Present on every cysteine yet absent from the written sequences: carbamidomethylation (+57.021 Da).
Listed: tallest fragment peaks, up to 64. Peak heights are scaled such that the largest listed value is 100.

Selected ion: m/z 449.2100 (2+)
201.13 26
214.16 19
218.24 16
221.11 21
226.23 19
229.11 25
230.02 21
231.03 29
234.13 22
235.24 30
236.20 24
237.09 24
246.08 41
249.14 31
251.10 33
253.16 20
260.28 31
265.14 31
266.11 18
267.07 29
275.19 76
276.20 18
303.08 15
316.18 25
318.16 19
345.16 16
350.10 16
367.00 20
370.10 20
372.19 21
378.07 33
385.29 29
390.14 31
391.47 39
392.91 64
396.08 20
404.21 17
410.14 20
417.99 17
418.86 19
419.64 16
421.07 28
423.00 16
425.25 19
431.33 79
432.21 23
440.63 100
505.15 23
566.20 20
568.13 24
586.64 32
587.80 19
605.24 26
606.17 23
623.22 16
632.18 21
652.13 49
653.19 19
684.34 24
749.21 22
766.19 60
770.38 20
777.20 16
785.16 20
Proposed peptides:
1. MNFDDKK (very likely)
Molecular formula: C38H60N10O13S
Calculated mass: 896.4062 Da
Matched intensity: 23%
Bond coverage: 5 of 6
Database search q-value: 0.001
Source protein: Uncharacterized protein (zpbT, S5DW27)
Residues: 1-7
Precursor neutral mass: 896.405 Da
Peaks accounted for: y2 (275.19), y3 (390.14), y4 (505.15), y4^2+ (253.16), y5 (652.13), y6 (766.19), b2 (246.08), b3 (392.91), b5 (623.22), y5 isotope (653.19)

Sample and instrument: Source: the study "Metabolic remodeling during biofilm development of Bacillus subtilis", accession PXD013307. The specimen is from Bacillus subtilis subsp. subtilis NCIB 3610 = ATCC 6051 = DSM 10. Recorded for this sample: strain: NCIB 3610; material: pellicle biofilm cells; time: 32 h. Cleavage enzyme: trypsin. For these spectra the fragmentation method was HCD. Low-resolution MS/MS; allow 0.5 m/z on fragment masses.